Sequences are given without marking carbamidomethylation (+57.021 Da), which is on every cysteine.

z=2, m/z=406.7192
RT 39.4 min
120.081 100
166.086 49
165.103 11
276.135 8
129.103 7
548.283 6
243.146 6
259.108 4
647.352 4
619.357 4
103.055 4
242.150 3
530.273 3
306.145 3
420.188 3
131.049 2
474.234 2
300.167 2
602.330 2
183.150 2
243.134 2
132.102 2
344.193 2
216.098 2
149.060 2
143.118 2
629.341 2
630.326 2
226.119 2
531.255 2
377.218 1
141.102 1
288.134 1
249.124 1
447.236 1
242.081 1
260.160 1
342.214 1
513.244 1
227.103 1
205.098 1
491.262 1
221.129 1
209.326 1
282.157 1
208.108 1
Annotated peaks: y1 +F at 166.086 | b2 +KN at 243.146 | b3 +T at 344.193 | b4 +F at 491.262 | b5 +G at 548.283 | b6 +V at 647.352 | b2-NH3 at 226.119 | b4-NH3 at 474.234 | b5-H2O at 530.273 | b5-NH3 at 531.255 | b6-H2O at 629.341 | b6-NH3 at 630.326 | a6 at 619.357 | FG internal at 205.098 | NT internal at 216.098 | TF-CO internal at 221.129 | TF internal at 249.124 | TFG-H2O internal at 288.134 | TFG internal at 306.145 | NTFG internal at 420.188 | imm F at 120.081
Best candidate: KNTFGVF [firm, 99%]
Chemical formula: C39H57N9O10
Precursor error: +1.2 ppm
Share of listed intensity explained: 75%
Backbone bonds with an ion: 5 of 6
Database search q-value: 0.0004
Precursor neutral mass: 811.424 Da

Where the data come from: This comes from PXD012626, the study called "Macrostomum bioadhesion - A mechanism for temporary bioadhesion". Origin (species): Macrostomum lignano. For digestion, Lys-N was used. Instrument: Q Exactive; fragmentation: HCD.